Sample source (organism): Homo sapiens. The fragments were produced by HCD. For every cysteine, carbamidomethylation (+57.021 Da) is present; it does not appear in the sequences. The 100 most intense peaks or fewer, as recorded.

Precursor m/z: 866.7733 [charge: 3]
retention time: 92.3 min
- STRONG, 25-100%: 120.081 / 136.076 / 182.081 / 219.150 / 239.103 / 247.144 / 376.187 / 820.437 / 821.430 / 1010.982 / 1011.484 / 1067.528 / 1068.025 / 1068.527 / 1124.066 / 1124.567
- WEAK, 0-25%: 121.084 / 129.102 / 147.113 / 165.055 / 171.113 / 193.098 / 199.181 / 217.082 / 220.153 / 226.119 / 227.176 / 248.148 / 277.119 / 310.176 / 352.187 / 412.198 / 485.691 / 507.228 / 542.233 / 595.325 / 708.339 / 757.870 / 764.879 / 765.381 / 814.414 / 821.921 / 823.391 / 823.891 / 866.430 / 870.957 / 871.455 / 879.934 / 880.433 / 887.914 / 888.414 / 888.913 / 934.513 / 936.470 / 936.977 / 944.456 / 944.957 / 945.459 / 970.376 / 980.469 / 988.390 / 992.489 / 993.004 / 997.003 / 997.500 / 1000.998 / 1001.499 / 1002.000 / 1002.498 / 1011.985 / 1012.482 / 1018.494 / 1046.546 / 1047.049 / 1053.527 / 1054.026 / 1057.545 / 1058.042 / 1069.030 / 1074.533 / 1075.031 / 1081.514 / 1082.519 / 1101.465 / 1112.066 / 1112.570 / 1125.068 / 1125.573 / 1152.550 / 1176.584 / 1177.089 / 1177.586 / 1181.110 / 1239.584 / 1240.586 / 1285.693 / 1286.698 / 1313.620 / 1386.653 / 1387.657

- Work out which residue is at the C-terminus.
  Tyrosine, i.e. Y.

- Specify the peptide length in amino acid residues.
  22 residues in total.

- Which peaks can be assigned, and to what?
  219.15: a_2, 120.08: imm. F, 247.14: b_2, 1011.48: b_17^2+ isotope, 1124.57: b_19^2+ isotope, 182.08: y_1, 239.10: y_2, 1010.98: b_17^2+, 1068.03: b_18^2+ isotope, 376.19: b_3, 1124.07: b_19^2+, 1067.53: b_18^2+, 1068.53: b_18^2+ 2nd isotope, 136.08: imm. Y, 1125.07: b_19^2+ 2nd isotope, 1011.99: b_17^2+ 2nd isotope, 1177.09: y_20^2+ isotope, 1285.69: y_11, 277.12: internal FE, 1176.58: y_20^2+, 1125.57: b_19^2+ 3rd isotope, 708.34: internal PRDPNQ, 507.23: b_4, 997.00: y_17^2+, 220.15: a_2 isotope, 199.18: internal IL-CO, 227.18: internal IL, 1069.03: b_18^2+ 3rd isotope, 352.19: y_3, 1047.05: y_18^2+ isotope, 1177.59: y_20^2+ 2nd isotope, 1112.57: y_19^2+ isotope, 1112.07: y_19^2+, 1286.70: y_11 isotope, 171.11: internal IG, 997.50: y_17^2+ isotope, 1012.48: b_17^2+ 3rd isotope, 248.15: b_2 isotope, 1313.62: b_11, 121.08: imm. F isotope, 1046.55: y_18^2+

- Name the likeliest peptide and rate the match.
  VFEMVEALQEHPRDPNQILIGY
P(correct): 0.99
Could also be: nothing close

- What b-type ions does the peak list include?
  b2, b3, b4, b11, b17, b18 and b19.